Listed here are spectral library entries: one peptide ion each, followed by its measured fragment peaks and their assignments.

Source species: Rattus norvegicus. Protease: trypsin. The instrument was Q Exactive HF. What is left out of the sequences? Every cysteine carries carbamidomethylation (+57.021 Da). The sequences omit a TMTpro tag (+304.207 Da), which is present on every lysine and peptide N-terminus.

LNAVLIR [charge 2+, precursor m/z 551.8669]
#1 110.071  3%
#2 116.071  1%
#3 120.081  2%
#4 136.076  7%
#5 156.113  1%
#6 158.092  3% y1-NH3
#7 175.119  21% y1
#8 199.180  2%
#9 230.170  3%
#10 232.177  1%
#11 233.180  2%
#12 271.176  4% y2-NH3
#13 285.156  2%
#14 288.203  2% y2
#15 302.193  2%
#16 305.214  4% whole tag
#17 323.225  1%
#18 384.260  3% y3-NH3
#19 388.288  1%
#20 390.303  1% a1
#21 398.240  2%
#22 401.287  2% y3
#23 418.298  4% b1
#24 451.320  4%
#25 474.247  1%
#26 500.355  1% y4
#27 517.326  1%
#28 532.341  5% b2
#29 542.310  2%
#30 546.326  1%
#31 548.374  3%
#32 571.392  2% y5
#33 575.383  2% a3
#34 592.306  1%
#35 603.378  16% b3
#36 610.317  3%
#37 652.395  2%
#38 654.393  2%
#39 659.407  1%
#40 668.409  2% y6-NH3
#41 674.453  2% a4
#42 685.435  5% y6
#43 702.447  20% b4
#44 723.405  1%
#45 724.404  3%
#46 767.478  1%
#47 798.518  2%
#48 815.531  14% b5
#49 870.553  5%
#50 873.563  5%
#51 924.563  9%
#52 927.575  2%
#53 928.579  3%
#54 929.578  5%
#55 941.590  38%
#56 942.590  92%
#57 945.036  1%
#58 945.601  38%
#59 946.603  70%
#60 969.583  1%
#61 970.586  9%
#62 973.595  9%
#63 1102.726  100% precursor
#64 1105.685  2%
Confidence: 0.99

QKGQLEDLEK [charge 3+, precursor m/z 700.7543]
#1 110.071  7%
#2 227.103  9%
#3 230.170  12%
#4 232.177  5%
#5 233.180  6%
#6 305.214  12% whole tag
#7 310.140  15%
#8 323.225  11%
#9 328.150  7%
#10 381.177  4%
#11 388.288  7%
#12 433.272  5% b1
#13 443.225  8%
#14 451.320  17% y1
#15 562.316  6%
#16 580.363  6% y2
#17 633.353  6%
#18 667.323  3%
#19 690.374  6%
#20 693.447  12% y3
#21 790.438  7%
#22 808.474  8% y4
#23 818.433  53%
#24 889.520  7%
#25 903.522  6%
#26 931.517  38%
#27 937.515  6% y5
#28 1022.659  4% a4
#29 1050.592  5% y6
#30 1050.655  9% b4
#31 1163.740  5% b5
#32 1184.677  6%
#33 1200.654  9%
#34 1235.682  6% y8
#35 1246.673  5%
#36 1249.683  9%
#37 1292.782  7% b6
#38 1313.737  11%
#39 1407.809  24% b7
#40 1489.803  5%
#41 1509.846  4%
#42 1520.894  6% b8
#43 1567.849  3%
#44 1649.935  7% b9
#45 1667.980  6% y9
#46 1707.943  4%
#47 1712.962  4%
#48 1761.960  4%
#49 1765.972  5%
#50 1777.979  3%
#51 1779.979  19%
#52 1783.997  7%
#53 1784.997  8%
#54 1788.006  4%
#55 1789.002  5%
#56 1796.046  5%
#57 1868.076  6%
#58 1871.088  5%
#59 1922.096  18%
#60 1939.112  49%
#61 1941.118  100%
#62 1969.118  5%
#63 2082.228  6%
#64 2099.247  72%
Confidence: 0.99

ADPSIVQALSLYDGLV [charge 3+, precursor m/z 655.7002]
#1 117.102  2%
#2 118.086  13% y1
#3 136.076  16% immonium Y
#4 143.118  5% int(GL-CO)
#5 171.113  2% int(GL)
#6 172.108  2% int(QA-CO)
#7 173.128  3% int(SI-CO)
#8 183.113  2% int(SI-H2O)
#9 200.103  5% int(QA)
#10 201.123  4% int(SI)
#11 228.134  15% int(VQ)
#12 231.170  4% y2
#13 249.160  2%
#14 254.150  3% int(ALS-H2O)
#15 258.145  1%
#16 272.161  3% int(ALS)
#17 279.098  6% int(YD)
#18 282.145  1%
#19 286.140  4% int(DGL)
#20 296.197  2%
#21 299.171  5% int(VQA)
#22 313.187  3% int(QAL)
#23 336.119  7% int(YDG)
#24 341.218  1% int(IVQ)
#25 355.163  2%
#26 364.199  2%
#27 365.182  3%
#28 367.234  2%
#29 376.252  5% b1
#30 382.209  5%
#31 392.182  2% int(LYD)
#32 403.198  2%
#33 421.208  3%
#34 449.203  2% int(LYDG)
#35 478.265  2%
#36 479.214  2% int(SLYD)
#37 481.277  2%
#38 491.279  39% b2
#39 518.225  3%
#40 534.804  2%
#41 536.234  1%
#42 588.332  2% b3
#43 631.308  1%
#44 647.368  6% a4
#45 649.320  1%
#46 657.353  50% b4-H2O
#47 675.363  54% b4
#48 742.443  1%
#49 760.453  13% a5
#50 770.437  33% b5-H2O
#51 787.444  2%
#52 788.447  100% b5
#53 859.521  1% a6
#54 869.505  2% b6-H2O
#55 887.516  63% b6
#56 904.542  2%
#57 997.564  3% b7-H2O
#58 1015.574  17% b7
#59 1069.585  2% b8-NH3
#60 1086.612  34% b8
#61 1199.695  4% b9
#62 1268.716  5% b10-H2O
#63 1286.728  3% b10
#64 1310.691  1%
Confidence: 0.99